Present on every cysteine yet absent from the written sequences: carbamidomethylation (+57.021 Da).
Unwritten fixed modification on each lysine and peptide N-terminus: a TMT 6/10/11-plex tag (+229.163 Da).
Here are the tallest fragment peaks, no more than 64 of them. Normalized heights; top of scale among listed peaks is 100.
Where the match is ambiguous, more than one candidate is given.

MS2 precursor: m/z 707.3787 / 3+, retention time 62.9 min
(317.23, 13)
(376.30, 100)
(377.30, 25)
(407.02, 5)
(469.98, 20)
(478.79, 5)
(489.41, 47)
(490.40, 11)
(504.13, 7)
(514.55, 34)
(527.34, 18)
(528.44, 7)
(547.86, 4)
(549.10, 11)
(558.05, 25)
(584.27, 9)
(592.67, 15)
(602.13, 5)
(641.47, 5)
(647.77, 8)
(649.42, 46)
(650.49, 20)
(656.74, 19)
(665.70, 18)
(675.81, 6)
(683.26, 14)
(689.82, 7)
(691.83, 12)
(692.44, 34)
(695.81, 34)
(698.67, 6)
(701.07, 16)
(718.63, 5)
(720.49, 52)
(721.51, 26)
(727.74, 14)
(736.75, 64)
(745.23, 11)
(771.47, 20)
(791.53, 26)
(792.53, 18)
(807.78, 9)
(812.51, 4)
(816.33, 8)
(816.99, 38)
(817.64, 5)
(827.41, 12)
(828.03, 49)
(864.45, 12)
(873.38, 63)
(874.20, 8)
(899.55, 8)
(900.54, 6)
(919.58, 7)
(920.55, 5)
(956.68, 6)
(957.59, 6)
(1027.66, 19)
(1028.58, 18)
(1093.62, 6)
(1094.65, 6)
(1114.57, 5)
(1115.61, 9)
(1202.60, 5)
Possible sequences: {"SPLGGGGGSGASSQAACLK": 0.99}
Monoisotopic mass: 2119.1097 Da; Matched intensity: 66%; Cleavages seen: 16 of 18; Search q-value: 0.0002; Organism: Homo sapiens; Residues the ladder does not order: P2-L3
What each peak is: 317.23 -> b1 | 376.30 -> y1 | 377.30 -> y1+i | 469.98 -> b10-H2O^2 | 478.79 -> b10^2 | 489.41 -> y2 | 490.40 -> y2+i | 514.55 -> b11^2 | 527.34 -> b3 | 528.44 -> b3+i | 549.10 -> b12-H2O^2 | 558.05 -> b12^2 | 584.27 -> b4 | 641.47 -> b5 | 649.42 -> y3 | 650.49 -> y3+i | 665.70 -> b14^2 | 683.26 -> y12^2 | 691.83 -> b15-H2O^2 | 701.07 -> b15^2 | 720.49 -> y4 | 721.51 -> y4+i | 736.75 -> b16^2 | 791.53 -> y5 | 812.51 -> b8 | 816.33 -> b17^2 | 873.38 -> b18^2 | 899.55 -> b9 | 900.54 -> b9+i | 919.58 -> y6 | 920.55 -> y6+i | 956.68 -> b10 | 1027.66 -> b11 | 1093.62 -> y8 | 1114.57 -> b12

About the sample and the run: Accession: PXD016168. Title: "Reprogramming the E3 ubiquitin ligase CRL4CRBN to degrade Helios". Sampled organism(s): Homo sapiens. Enzyme used for proteolysis: trypsin. Fragmentation: CID; instrument: Orbitrap Fusion Lumos. MS2 resolution: low (0.5 m/z tolerance).